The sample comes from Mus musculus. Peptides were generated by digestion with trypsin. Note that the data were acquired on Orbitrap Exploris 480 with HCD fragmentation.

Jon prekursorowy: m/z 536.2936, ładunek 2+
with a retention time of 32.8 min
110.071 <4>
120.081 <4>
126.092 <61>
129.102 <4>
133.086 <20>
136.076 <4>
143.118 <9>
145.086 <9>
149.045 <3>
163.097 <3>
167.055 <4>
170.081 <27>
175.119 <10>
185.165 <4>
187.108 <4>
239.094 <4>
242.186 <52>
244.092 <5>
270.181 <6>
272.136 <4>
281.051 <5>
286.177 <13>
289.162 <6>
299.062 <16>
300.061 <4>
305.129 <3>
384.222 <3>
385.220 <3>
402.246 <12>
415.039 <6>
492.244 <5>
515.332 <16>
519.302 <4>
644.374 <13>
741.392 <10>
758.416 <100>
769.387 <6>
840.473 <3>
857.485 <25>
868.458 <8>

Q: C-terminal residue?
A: Arginine, R.

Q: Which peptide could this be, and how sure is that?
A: K[Malonyl]VNEILNR
Certainty: 99%

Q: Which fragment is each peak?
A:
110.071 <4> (unknown)
120.081 <4> (unknown)
126.092 <61> (unknown)
129.102 <4> (unknown)
133.086 <20> (unknown)
136.076 <4> (unknown)
143.118 <9> (unknown)
145.086 <9> (unknown)
149.045 <3> (unknown)
163.097 <3> (unknown)
167.055 <4> (unknown)
170.081 <27> (unknown)
175.119 <10> (y(1))
185.165 <4> (unknown)
187.108 <4> (a(1))
239.094 <4> (unknown)
242.186 <52> (unknown)
244.092 <5> (int(NE))
270.181 <6> (unknown)
272.136 <4> (y(2)-NH3)
281.051 <5> (unknown)
286.177 <13> (a(2))
289.162 <6> (y(2))
299.062 <16> (unknown)
300.061 <4> (unknown)
305.129 <3> (unknown)
384.222 <3> (unknown)
385.220 <3> (y(3)-NH3)
402.246 <12> (y(3))
415.039 <6> (unknown)
492.244 <5> (unknown)
515.332 <16> (y(4))
519.302 <4> (unknown)
644.374 <13> (y(5))
741.392 <10> (y(6)-NH3)
758.416 <100> (y(6))
769.387 <6> (unknown)
840.473 <3> (unknown)
857.485 <25> (y(7))
868.458 <8> (unknown)